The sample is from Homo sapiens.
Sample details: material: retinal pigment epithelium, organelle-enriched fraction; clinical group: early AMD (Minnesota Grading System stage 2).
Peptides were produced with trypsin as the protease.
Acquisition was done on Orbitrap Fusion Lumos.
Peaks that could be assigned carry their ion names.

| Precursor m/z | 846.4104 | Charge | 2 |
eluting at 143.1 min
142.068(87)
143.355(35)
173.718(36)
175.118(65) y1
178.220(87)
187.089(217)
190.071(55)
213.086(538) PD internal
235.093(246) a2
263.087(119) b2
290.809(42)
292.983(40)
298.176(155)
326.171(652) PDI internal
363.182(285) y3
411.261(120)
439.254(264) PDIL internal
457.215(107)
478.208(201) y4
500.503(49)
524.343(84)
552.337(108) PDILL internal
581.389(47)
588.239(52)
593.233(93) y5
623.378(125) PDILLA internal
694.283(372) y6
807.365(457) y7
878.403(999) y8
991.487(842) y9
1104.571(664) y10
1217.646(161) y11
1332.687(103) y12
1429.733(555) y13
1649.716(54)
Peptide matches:
1. MMPDILLALTDDMGR	secure, 99%
Modifications: none
Chemical formula: C71H122N18O23S3
Error: -1.8 ppm
Bonds covered: 12 of 14
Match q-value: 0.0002
Protein: Lecithin retinol acyltransferase (LRAT, O95237)
Observed mass: 1690.806 Da
Peptide ends: one end was not made by the enzyme